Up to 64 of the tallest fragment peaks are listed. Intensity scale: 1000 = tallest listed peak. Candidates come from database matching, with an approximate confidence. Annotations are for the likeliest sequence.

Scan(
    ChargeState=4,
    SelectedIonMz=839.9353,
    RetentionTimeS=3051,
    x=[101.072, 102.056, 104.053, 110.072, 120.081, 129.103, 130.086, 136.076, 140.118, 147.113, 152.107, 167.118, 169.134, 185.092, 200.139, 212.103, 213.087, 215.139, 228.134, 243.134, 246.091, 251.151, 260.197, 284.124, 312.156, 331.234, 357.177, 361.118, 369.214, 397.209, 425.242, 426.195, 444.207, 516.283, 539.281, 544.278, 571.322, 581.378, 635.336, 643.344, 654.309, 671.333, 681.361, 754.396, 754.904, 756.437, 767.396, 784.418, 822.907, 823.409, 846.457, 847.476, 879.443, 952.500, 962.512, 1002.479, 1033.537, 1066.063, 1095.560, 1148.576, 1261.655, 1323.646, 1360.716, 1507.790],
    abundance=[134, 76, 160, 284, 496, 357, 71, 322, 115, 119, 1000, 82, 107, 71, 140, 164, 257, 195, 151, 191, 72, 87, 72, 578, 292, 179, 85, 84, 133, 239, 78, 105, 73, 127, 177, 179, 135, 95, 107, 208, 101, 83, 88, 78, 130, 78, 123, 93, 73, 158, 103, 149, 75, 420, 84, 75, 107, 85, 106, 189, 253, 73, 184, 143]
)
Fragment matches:
- imm E, 102.056
- imm M, 104.053
- imm H, 110.072
- imm F, 120.081
- y1-H2O, 129.103
- y1-NH3, 130.086
- y1, 147.113
- int. PD-CO, 185.092
- int. PD, 213.087
- a2, 215.139
- int. LGG, 228.134
- b2, 243.134
- int. MGG, 246.091
- int. HI, 251.151
- y2, 260.197
- int. PDA, 284.124
- int. K[+68.0262]D, 312.156
- y3, 331.234
- b3, 357.177
- int. DMGG, 361.118
- int. LPDA, 397.209
- int. IK[+68.0262]D, 425.242
- b4-H2O, 426.195
- b4, 444.207
- b5-H2O, 539.281
- int. PDALF, 544.278
- y5, 581.378
- y17+++, 635.336
- a7, 643.344
- b7-NH3, 654.309
- b7, 671.333
- y13++, 754.396
- y13++ isotope, 754.904
- b8-NH3, 767.396
- b8, 784.418
- y15++, 846.457
- y7, 847.476
- y17++, 952.500
- y8, 962.512
- y9, 1033.537
- y20++, 1066.063
- b10, 1095.560
- y10, 1148.576
- y11, 1261.655
- b13-NH3, 1323.646
- y12, 1360.716
- y13, 1507.790
Possible identities:
1) LENSLGGIK[+68.0262]DMGGLPDALFVIDADHEHIAIK [0.99]
Chemical formula: C150H238N38O47S
Calculated monoisotopic mass: 3355.7122 Da
Share of listed intensity explained: 72%
From protein: Small ribosomal subunit protein uS2 (rpsB, P0A7V2)
Location: 144-174
Neutral mass: 3355.712 Da

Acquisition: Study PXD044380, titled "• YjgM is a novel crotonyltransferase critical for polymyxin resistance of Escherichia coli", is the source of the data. Sample organism: Escherichia coli. The sample: material: whole-cell protein; genotype: wild type; extract: crotonyl-lysine peptide enrichment. The sample was digested using trypsin. The peptide ions were fragmented by HCD; the mass spectrometer was Q Exactive.